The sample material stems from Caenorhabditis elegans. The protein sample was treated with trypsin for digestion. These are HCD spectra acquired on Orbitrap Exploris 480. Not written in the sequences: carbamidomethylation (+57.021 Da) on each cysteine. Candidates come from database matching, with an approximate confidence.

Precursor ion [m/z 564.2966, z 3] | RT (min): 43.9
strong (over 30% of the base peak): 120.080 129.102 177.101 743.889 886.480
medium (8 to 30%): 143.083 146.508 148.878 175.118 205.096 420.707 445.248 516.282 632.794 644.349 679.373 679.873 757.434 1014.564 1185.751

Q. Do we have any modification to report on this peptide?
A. No modification to report.

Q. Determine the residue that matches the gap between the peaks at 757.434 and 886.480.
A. Delta = 129.046; match: glutamate (E) (residue mass 129.043).

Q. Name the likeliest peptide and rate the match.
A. GFETELKELQAQAAR (near certain)

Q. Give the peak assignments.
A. 120.080 = immonium F | 143.083 = int(AA) | 175.118 = y1 | 177.101 = a2 | 205.096 = b2 | 445.248 = y4 | 516.282 = y5 | 644.349 = y6 | 679.373 = y12++ | 679.873 = y12++ isotope | 743.889 = y13++ | 757.434 = y7 | 886.480 = y8 | 1014.564 = y9

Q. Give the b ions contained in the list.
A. b2.

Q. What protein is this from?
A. Intermediate filament protein ifa-2 (mua-6, O02365), residues 250 to 264.

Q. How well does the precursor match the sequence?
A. Error in ppm: -0.4 (calculated m/z 564.2968).

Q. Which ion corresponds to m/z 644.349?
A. m/z 644.349 is assigned as y6, that is, the last 6 residues (QAQAAR), charge 1+.